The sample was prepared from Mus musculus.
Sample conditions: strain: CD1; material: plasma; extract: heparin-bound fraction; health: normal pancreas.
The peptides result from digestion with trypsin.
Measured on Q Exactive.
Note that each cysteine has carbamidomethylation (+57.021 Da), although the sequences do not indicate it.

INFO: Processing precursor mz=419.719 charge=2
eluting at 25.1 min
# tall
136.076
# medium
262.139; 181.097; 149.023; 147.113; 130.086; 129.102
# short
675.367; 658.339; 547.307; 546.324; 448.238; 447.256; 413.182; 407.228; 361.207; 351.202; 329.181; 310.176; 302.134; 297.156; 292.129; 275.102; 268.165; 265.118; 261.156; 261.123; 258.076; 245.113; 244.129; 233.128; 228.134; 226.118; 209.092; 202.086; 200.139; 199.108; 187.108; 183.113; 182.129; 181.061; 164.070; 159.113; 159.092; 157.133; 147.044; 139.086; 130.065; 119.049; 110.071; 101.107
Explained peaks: 147.11 (y1+ +K) | 262.14 (y2+ +N(deam)) | 361.21 (y3+ +V) | 448.24 (y4+ +S) | 547.31 (y5+ +V) | 675.37 (y6+ +Q) | 292.13 (b2+ +YQ) | 129.10 (y1-H2O+) | 130.09 (y1-NH3+) | 244.13 (y2-H2O+) | 245.11 (y2-NH3+) | 658.34 (y6-NH3+) | 329.18 (y6-H2O++) | 275.10 (b2-NH3+) | 159.11 (int(VS-CO)) | 187.11 (int(VS)) | 200.14 (int(QV-CO)) | 228.13 (int(QV)) | 302.13 (int(SVN(deam))) | 101.11 (K immonium) | 136.08 (Y immonium)
Possible peptides:
1) YQVSVN(deam)K: high
Modified residues: deamidation on N6 | Molecular formula: C37H59N9O13 | Calculated mass: 837.4232 Da | Share of listed intensity explained: 66% | Cleavages seen: 6 of 6 | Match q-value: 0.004 | From protein: Fibrinogen beta chain (Fgb, Q8K0E8) | Order not fixed by the main ion series: none